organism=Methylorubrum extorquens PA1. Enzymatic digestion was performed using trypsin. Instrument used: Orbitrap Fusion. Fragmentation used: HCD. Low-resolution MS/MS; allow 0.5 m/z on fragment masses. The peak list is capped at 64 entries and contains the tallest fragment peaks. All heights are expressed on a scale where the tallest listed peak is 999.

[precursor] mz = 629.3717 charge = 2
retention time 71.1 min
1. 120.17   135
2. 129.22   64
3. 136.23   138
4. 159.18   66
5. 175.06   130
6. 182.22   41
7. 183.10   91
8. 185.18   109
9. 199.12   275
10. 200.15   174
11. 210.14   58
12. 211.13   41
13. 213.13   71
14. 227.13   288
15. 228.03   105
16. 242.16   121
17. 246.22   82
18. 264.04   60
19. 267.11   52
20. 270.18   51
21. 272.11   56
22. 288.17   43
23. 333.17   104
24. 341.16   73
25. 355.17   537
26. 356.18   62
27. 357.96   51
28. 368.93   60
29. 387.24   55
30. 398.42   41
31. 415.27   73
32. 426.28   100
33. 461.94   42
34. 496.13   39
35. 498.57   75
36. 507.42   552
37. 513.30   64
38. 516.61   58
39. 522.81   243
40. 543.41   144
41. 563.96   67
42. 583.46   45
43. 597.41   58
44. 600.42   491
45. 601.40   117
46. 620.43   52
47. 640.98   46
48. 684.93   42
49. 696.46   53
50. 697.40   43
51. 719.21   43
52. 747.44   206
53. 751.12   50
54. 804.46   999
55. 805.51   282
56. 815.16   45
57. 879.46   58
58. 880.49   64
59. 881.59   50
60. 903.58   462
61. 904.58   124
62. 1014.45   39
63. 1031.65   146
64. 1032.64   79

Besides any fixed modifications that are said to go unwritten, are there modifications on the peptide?
No modification to report.

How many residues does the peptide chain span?
The peptide is 12 residues long.

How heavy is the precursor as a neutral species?
Taking the proton mass 1.00728 off the m/z and then multiplying by 2 gives 1256.729 Da.

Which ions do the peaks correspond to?
175.06 = y1 +R | 246.22 = y2 +A | 333.17 = y3 +S | 543.41 = y5 +PL | 600.42 = y6 +G | 747.44 = y7 +F | 804.46 = y8 +G | 903.58 = y9 +V | 1031.65 = y10 +Q | 227.13 = b2 +IL | 355.17 = b3 +Q | 583.46 = y6-NH3 | 507.42 = y10-H2O 2+ | 199.12 = a2 | 426.28 = a4 | 620.43 = p-H2O 2+ | 120.17 = F immonium | 356.18 = b3 isotope | 601.40 = y6 isotope | 805.51 = y8 isotope | 904.58 = y9 isotope | 1032.64 = y10 isotope

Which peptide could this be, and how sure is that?
1) ILQVGFGPLSAR [firm, 99%]